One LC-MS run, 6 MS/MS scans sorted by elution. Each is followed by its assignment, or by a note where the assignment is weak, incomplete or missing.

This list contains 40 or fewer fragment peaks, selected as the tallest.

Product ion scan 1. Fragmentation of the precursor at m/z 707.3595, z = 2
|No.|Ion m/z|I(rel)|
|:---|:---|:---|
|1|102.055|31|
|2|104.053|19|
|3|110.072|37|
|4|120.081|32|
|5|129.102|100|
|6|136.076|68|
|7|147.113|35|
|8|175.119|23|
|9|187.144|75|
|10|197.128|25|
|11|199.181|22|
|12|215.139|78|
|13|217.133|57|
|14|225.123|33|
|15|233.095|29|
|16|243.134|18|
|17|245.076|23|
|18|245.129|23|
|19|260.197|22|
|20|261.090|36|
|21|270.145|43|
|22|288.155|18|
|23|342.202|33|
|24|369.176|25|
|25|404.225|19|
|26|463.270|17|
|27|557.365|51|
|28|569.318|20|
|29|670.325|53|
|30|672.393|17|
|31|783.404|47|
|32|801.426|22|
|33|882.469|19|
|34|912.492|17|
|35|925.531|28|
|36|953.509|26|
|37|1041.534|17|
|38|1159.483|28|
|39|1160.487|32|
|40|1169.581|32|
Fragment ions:
- y1, 175.119
- y3, 404.225
- y5, 670.325
- y6, 783.404
- y7, 882.469
- y8, 953.509
- y10, 1169.581
- b2, 245.129
- a2, 217.133
- imm. E, 102.055
- imm. H, 110.072
- imm. F, 120.081
Candidates:
1. PFTDAVIHETQR | very strong
Molecular formula: C62H96N18O20
Calculated mass: 1412.7048 Da

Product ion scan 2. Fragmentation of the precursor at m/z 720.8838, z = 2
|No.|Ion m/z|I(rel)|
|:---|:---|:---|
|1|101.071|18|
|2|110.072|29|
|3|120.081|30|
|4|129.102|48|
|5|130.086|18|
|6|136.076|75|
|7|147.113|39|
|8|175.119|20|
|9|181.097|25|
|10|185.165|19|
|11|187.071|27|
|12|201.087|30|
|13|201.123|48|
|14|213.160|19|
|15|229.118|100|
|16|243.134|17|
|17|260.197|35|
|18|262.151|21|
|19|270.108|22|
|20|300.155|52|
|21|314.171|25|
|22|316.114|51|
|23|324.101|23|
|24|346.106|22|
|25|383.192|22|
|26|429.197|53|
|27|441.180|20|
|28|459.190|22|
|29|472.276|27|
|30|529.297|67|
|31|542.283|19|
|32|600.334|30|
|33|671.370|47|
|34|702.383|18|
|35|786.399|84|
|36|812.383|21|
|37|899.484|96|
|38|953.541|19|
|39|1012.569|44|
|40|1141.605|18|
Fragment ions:
- y1, 147.113
- y2, 260.197
- y4, 472.276
- y5, 529.297
- y6, 600.334
- y7, 671.370
- y8, 786.399
- y9, 899.484
- y10, 1012.569
- y11, 1141.605
- b2, 229.118
- b3, 300.155
- b4, 429.197
- b5, 542.283
- y1-H2O, 129.102
- y1-NH3, 130.086
- a2, 201.123
- int(DA), 187.071
- int(AE), 201.087
- int(EL), 243.134
- int(GPN[Deamidated]), 270.108
- int(AEL), 314.171
- int(DAE), 316.114
- int(GPN[Deamidated]L), 383.192
Candidates:
1. IDAELLDAAGPN[Deamidated]LK | very strong
Molecular formula: C63H105N15O23
Calculated mass: 1439.7508 Da

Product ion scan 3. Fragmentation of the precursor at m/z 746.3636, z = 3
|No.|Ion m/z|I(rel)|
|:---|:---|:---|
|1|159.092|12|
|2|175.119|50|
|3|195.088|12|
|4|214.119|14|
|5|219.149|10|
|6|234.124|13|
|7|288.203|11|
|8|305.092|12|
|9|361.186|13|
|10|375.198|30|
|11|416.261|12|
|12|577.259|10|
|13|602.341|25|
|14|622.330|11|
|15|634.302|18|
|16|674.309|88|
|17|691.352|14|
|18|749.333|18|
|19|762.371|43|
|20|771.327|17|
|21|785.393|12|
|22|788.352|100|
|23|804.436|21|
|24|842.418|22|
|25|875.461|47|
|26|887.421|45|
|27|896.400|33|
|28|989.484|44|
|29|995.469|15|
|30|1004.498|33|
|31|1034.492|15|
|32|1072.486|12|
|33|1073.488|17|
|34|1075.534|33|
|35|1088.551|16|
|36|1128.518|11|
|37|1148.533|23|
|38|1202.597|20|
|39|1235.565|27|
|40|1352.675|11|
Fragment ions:
- y1, 175.119
- y3, 375.198
- y5, 577.259
- y6, 674.309
- y7, 788.352
- y8, 887.421
- y9, 1034.492
- y10, 1148.533
- b7, 622.330
- b8, 785.393
- b9, 842.418
- b10, 989.484
- b11, 1088.551
- b12, 1202.597
- y7-NH3, 771.327
- int(GH), 195.088
- int(VN), 214.119
- int(FVN), 361.186
Candidates:
1. VAGHSLGYGFVNFVNPSDAER with an M+1 precursor | strong
Molecular formula: C100H146N28O31
Calculated mass: 2235.0709 Da

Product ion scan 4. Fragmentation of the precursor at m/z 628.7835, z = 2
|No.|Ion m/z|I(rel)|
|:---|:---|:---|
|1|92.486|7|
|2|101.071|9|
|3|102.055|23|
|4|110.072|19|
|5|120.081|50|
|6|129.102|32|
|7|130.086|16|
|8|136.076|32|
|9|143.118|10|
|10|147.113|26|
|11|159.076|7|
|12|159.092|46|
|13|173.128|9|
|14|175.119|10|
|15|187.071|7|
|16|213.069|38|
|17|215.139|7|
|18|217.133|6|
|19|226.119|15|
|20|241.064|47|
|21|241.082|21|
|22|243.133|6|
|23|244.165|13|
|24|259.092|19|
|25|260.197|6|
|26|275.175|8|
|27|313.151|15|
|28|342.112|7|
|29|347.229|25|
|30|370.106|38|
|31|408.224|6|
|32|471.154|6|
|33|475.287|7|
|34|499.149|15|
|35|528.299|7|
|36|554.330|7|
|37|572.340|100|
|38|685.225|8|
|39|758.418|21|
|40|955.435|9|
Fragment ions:
- y1, 147.113
- y2, 260.197
- y3, 347.229
- y4, 475.287
- y5, 572.340
- y6, 758.418
- b2, 241.064
- b3, 370.106
- b4, 499.149
- b5, 685.225
- y1-H2O, 129.102
- y1-NH3, 130.086
- y5-H2O, 554.330
- a2, 213.069
- a3, 342.112
- a4, 471.154
- int(PQ), 226.119
- int(EE-H2O), 241.082
- int(EE), 259.092
- int(PQS), 313.151
- imm. Q, 101.071
- imm. E, 102.055
- imm. W, 159.092
Candidates:
1. C[Pyro-carbamidomethyl]PEEWPQSLK | moderate

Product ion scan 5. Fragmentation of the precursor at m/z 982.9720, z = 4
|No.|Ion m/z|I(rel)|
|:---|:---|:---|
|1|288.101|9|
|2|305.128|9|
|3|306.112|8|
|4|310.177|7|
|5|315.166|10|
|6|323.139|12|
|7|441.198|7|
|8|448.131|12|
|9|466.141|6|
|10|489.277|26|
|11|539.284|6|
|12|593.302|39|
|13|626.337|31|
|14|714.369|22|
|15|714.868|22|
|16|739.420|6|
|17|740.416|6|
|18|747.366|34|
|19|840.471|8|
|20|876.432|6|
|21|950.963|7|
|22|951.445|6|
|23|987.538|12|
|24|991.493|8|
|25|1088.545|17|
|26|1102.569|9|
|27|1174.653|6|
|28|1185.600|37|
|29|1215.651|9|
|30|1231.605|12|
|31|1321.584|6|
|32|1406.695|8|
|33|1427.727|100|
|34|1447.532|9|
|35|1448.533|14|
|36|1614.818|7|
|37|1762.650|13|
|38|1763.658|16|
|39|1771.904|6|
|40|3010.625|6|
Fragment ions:
- y5, 489.277
- y6, 626.337
- y7, 739.420
- y8, 840.471
- y9, 987.538
- y10, 1102.569
- y11, 1231.605
- y13, 1427.727
- y13²⁺, 714.369
- y17, 1771.904
- b3, 306.112
- b4, 466.141
- b3-H2O, 288.101
- b4-H2O, 448.131
- int(GGLS), 315.166
- int(PVED), 441.198
- y13²⁺+i, 714.868
Candidates:
1. SMSC[Carbamidomethyl]PSTGLTEENLNHIGQVASSVPVEDFTIHGGLSR with an M+2 precursor | moderate
2. SMSC[Carbamidomethyl]PSTGLTEENLN[Deamidated]HIGQVASSVPVEDFTIHGGLSR with an M+1 precursor | very weak
3. SMSC[Carbamidomethyl]PSTGLTEEN[Deamidated]LNHIGQVASSVPVEDFTIHGGLSR with an M+1 precursor | very weak

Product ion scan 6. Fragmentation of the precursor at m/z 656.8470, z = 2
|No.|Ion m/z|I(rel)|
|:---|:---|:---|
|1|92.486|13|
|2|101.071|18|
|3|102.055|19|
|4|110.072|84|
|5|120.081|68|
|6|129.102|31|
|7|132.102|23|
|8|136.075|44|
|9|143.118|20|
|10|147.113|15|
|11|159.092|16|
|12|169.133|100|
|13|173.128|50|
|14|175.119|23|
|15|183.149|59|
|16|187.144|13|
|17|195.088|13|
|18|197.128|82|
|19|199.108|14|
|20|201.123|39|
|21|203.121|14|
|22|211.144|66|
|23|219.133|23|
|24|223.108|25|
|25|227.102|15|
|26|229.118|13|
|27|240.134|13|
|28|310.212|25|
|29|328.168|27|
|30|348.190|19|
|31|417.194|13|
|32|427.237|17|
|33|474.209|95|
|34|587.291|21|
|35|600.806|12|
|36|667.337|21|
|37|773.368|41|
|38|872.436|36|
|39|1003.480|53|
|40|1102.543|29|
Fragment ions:
- y2, 223.108
- y5, 474.209
- y6, 587.291
- y7, 773.368
- y8, 872.436
- y9, 1003.480
- y10, 1102.543
- b2, 211.144
- b3, 310.212
- a2, 183.149
- int(PV-CO), 169.133
- int(HG), 195.088
- int(PV), 197.128
- int(PVM), 328.168
- int(MVW), 417.194
- int(PVMV), 427.237
- imm. H, 110.072
- imm. F, 120.081
- imm. W, 159.092
Candidates:
1. LPVMVWIHGGGF | very strong
Molecular formula: C64H93N15O13S
Calculated mass: 1311.6798 Da

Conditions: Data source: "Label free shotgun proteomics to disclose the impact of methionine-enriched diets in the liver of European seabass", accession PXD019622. The sample material stems from Dicentrarchus labrax. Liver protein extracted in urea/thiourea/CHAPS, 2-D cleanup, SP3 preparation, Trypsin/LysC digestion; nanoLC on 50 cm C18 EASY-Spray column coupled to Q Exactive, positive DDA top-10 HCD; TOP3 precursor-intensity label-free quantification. The sample: material: liver; time: 85 days of feeding. The peptides result from digestion with trypsin. MS used: Q Exactive.